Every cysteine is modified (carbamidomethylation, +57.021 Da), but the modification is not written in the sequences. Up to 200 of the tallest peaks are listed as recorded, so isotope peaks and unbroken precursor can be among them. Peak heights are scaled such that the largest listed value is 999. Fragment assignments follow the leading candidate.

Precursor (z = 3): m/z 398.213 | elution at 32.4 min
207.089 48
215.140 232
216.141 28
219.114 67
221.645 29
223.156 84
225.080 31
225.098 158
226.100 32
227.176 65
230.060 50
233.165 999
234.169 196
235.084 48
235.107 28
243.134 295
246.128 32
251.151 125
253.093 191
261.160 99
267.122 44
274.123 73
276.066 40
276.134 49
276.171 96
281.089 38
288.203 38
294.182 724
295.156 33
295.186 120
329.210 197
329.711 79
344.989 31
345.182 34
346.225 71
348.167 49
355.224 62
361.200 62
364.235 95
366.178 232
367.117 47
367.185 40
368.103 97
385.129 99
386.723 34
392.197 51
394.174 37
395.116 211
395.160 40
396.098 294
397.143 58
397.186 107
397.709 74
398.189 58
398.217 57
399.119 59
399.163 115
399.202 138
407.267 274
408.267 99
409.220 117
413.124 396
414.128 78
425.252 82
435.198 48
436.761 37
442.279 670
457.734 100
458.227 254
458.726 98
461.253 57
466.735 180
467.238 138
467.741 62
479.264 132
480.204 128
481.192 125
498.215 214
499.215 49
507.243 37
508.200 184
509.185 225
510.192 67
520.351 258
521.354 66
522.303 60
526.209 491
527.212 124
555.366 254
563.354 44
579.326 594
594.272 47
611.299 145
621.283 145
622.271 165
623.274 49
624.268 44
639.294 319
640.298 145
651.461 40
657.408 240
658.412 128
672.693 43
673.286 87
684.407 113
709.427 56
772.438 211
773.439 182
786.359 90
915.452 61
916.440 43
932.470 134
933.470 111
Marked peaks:
mz,ion
294.18,y2+ +FK
407.27,y3+ +I
520.35,y4+ +I
657.41,y5+ +H
329.21,y5++
772.44,y6+ +N[+0.9840]
386.72,y6++
932.47,y7+ +C
466.74,y7++
261.16,b2+ +FI
673.29,b5+ +CN[+0.9840]H
786.36,b6+ +I
276.17,y2-H2O+
915.45,y7-NH3+
458.23,y7-NH3++
233.17,a2+
364.24,int. HII
366.18,int. N[+0.9840]HI
413.12,int. CN[+0.9840]H
479.26,int. N[+0.9840]HII
526.21,int. ICN[+0.9840]H
234.17,a2+ iso1
295.19,y2+ iso1
329.71,y5++ iso1
367.19,int. N[+0.9840]HI iso1
408.27,y3+ iso1
414.13,int. CN[+0.9840]H iso1
458.73,y7-NH3++ iso1
467.24,y7++ iso1
467.74,y7++ iso2
521.35,y4+ iso1
527.21,int. ICN[+0.9840]H iso1
658.41,y5+ iso1
773.44,y6+ iso1
933.47,y7+ iso1
Candidate sequences:
- FICN[+0.9840]HIIFK (confidence 0.99)
Mods: deamidation on N4; Molecular formula: C57H85N13O13S; Monoisotopic mass: 1191.6111 Da; Matched intensity: 46%; Cleavages seen: 6 of 8; Organism: Galleria mellonella; Stretches of unproven order: F1-I2, F8-K9

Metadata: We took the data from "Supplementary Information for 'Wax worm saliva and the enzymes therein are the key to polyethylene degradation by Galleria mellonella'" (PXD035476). Organism(s): Galleria mellonella. The sample: material: saliva; time: larva; medium: beeswax. Peptides were produced with trypsin as the protease. Instrument: Q Exactive HF.